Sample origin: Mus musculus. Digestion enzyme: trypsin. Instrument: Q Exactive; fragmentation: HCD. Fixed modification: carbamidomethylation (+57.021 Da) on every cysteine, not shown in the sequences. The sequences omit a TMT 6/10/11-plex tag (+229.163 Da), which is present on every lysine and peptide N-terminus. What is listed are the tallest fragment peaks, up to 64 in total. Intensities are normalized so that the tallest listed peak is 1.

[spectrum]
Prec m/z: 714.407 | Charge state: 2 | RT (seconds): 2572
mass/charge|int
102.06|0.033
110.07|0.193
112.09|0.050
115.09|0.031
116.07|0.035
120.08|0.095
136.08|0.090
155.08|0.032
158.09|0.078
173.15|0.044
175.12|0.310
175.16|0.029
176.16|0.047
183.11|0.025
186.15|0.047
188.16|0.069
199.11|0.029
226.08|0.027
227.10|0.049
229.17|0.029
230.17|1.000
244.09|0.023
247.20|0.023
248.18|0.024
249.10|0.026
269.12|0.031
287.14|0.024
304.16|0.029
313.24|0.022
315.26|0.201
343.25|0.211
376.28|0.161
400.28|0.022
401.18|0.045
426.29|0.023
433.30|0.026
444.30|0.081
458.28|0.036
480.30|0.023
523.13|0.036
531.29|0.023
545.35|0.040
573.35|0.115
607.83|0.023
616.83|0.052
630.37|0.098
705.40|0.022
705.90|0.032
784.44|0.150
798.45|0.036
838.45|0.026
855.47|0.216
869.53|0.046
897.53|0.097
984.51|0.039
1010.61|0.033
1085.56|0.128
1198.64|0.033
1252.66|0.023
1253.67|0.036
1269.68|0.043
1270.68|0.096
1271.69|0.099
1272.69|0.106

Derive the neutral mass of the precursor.
1426.799 Da, from (m/z − 1.00728) × 2.

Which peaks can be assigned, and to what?
175.12 = y1 +R | 304.16 = y2 +E | 531.29 = y4 +LN | 798.45 = y7 +PGL | 855.47 = y8 +G | 984.51 = y9 +E | 1085.56 = y10 +T | 343.25 = b1 +I | 444.30 = b2 +T | 573.35 = b3 +E | 630.37 = b4 +G | 784.44 = b6 +PG | 897.53 = b7 +L | 1010.61 = b8 +L | 158.09 = y1-NH3 | 287.14 = y2-NH3 | 401.18 = y3-NH3 | 838.45 = y8-NH3 | 426.29 = b2-H2O | 315.26 = a1 | 545.35 = a3 | 869.53 = a7 | 705.40 = prec-H2O 2+ | 705.90 = prec-NH3 2+ | 155.08 = internal GP | 226.08 = internal NE-H2O | 244.09 = internal NE | 102.06 = E immonium | 112.09 = R-NH3 immonium | 230.17 = cleaved tag

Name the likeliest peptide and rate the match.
{"ITEGPGLLNER": "99%"}

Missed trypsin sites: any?
Missed sites: 0.

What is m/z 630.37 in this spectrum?
Ion: b4. m/z: 630.37. Corresponds to the first 4 residues (ITEG), charge 1+.